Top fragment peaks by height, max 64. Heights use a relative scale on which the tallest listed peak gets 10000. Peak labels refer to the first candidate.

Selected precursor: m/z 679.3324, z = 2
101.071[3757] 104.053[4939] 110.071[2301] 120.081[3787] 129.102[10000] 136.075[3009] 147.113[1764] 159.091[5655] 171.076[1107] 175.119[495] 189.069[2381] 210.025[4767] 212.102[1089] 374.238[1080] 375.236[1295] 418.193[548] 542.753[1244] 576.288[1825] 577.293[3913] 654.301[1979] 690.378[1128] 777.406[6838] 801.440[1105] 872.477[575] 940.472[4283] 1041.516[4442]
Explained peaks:
175.119	y1 +R
375.236	y3 +LS
577.293	y5 +SD
690.378	y6 +I
777.406	y7 +S
940.472	y8 +Y
1041.516	y9 +T
418.193	b4
576.288	y10-H2O++
171.076	b2-H2O
101.071	Imm-Q
136.075	Imm-Y
Ranked matches:
  STQTYSISDLSR	99%
PTMs: none
Elemental formula: C56H92N16O23
Backbone bonds with an ion: 7 of 11
Species: Pseudomonas putida

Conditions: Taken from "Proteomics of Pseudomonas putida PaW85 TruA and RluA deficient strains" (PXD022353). The sample is from Pseudomonas putida KT2440. Conditions of this sample: strain: PaW85 (KT2440 isogenic); material: whole cells; genotype: truA deletion; medium: M9 glucose + casamino acids; time: mid-log phase. The digesting enzyme was trypsin. Run on LTQ Orbitrap XL.